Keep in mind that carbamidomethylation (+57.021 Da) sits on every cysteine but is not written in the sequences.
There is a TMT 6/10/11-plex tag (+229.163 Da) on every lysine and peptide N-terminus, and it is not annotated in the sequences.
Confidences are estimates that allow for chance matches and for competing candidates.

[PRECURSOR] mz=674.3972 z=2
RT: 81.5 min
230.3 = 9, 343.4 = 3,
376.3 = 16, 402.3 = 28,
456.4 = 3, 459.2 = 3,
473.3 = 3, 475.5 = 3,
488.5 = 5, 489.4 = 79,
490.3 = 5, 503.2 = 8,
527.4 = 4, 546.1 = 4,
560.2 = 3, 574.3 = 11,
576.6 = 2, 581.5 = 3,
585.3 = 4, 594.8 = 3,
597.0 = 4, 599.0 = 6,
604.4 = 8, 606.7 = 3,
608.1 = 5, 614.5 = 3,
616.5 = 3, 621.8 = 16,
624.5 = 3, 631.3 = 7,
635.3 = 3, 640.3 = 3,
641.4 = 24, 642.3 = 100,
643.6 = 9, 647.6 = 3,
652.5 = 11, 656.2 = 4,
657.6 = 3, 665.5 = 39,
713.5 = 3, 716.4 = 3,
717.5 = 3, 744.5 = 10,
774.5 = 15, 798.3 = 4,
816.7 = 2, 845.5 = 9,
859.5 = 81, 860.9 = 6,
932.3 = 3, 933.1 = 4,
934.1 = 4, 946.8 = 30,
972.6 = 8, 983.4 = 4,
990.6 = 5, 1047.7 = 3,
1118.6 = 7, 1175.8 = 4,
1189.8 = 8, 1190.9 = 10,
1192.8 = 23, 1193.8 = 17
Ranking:
  GDTAGIDLK, probability 99%
Modifications: only the fixed ones
Molecular formula: C53[13C]8H104N12[15N]2O19
Theoretical neutral mass: 1346.7811 Da
Precursor mass error: -0.9 ppm
Explained intensity: 49%
Backbone bonds with an ion: 7 of 8
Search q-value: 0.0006
Protein match: Condensin-2 complex subunit H2 (PAPYR_10962, A0ABQ8U6N2)
Location: 136-144
Order not shown by the fragments: G1-D2
Fragment annotation: 859.5 [b7], 489.4 [y2], 665.5 [p-H2O++], 946.8 [y7], 402.3 [b2], 376.3 [y1], 774.5 [y5], 574.3 [b4], 744.5 [b6], 845.5 [y6], 604.4 [y3], 503.2 [b3], 972.6 [b8], 631.3 [b5], 490.3 [y2 13C], 716.4 [a6]

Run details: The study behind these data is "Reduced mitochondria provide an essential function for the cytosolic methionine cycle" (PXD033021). The sample under study is from Paratrimastix pyriformis. Recorded for this sample: material: cells; tmt channels: differential centrifugation subcellular fractions (LOPIT). Enzymatic digestion was performed using trypsin. Fragmentation by CID; spectra measured on Orbitrap Fusion. Low-resolution MS/MS; allow 0.5 m/z on fragment masses.